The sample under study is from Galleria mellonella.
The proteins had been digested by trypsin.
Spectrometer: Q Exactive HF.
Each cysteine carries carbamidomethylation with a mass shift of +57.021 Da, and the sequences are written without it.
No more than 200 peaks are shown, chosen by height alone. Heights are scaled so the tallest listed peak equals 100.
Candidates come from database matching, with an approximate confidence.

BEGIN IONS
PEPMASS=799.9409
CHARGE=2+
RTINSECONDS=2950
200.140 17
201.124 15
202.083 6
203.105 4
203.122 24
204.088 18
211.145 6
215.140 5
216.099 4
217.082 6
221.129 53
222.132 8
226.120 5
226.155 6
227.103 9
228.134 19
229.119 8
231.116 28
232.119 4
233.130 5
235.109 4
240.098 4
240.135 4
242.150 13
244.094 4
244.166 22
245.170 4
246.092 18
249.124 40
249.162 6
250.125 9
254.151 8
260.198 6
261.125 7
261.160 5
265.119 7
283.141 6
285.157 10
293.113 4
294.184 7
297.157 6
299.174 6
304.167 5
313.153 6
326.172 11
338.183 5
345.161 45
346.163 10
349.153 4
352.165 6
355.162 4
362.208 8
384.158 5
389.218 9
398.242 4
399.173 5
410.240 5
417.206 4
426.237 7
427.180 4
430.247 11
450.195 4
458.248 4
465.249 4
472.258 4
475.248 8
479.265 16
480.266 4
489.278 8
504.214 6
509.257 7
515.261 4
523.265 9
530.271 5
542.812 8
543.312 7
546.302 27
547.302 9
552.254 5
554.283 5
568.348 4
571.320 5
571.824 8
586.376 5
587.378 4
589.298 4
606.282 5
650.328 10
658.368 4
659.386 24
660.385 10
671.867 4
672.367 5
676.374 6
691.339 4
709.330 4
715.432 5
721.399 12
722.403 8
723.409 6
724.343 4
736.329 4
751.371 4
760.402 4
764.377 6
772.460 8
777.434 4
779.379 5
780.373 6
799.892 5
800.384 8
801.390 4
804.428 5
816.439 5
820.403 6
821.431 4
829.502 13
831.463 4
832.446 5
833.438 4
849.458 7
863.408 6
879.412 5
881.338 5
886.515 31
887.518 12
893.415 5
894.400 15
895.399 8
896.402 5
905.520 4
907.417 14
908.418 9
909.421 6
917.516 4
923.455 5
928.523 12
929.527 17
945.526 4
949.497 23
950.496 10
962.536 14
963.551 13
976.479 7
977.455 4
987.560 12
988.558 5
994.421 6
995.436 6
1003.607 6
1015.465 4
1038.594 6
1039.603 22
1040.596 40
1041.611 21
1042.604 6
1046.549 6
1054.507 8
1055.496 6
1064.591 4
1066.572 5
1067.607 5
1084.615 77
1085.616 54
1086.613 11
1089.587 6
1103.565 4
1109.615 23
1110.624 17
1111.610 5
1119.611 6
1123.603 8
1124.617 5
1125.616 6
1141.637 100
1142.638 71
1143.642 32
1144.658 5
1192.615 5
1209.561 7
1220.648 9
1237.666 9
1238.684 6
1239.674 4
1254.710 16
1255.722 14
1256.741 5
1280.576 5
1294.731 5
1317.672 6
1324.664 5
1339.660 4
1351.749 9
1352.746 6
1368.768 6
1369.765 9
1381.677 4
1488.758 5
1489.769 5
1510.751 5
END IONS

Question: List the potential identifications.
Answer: VMNLGPTGGIIGSLNR [0.99]

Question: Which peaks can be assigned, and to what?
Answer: y4 489.278; y5 +G 546.302; y6 +I 659.386; y8 +GI 829.502; y9 +G 886.515; y10 +T 987.560; y11 +P 1084.615; y11^2 542.812; y12 +G 1141.637; y12^2 571.320; y13 +L 1254.710; y14 +N 1368.768; b2 +VM 231.116; b3 +N 345.161; b4 +L 458.248; b5 +G 515.261; y4-17 472.258; y14-17 1351.749; y14-17^2 676.374; a2 203.122; a4 430.247; internal TGG 216.099; internal GGI 228.134; internal NLG 285.157; internal GPTG 313.153; internal PTGGI 426.237; b2 13C 232.119; b3 13C 346.163; y11^2 13C 543.312; y5 13C 547.302; y6 13C 660.385; y9 13C 887.518; y10 13C 988.558; y11 13C 1085.616; y11 13C2 1086.613; y12 13C 1142.638; y12 13C2 1143.642; y13 13C 1255.722; y14-17 13C 1352.746; y14 13C 1369.765

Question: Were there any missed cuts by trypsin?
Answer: Zero.

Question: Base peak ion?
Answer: The annotation at m/z 1141.637 is y12, which stands for the last 12 residues (GPTGGIIGSLNR), charge 1+.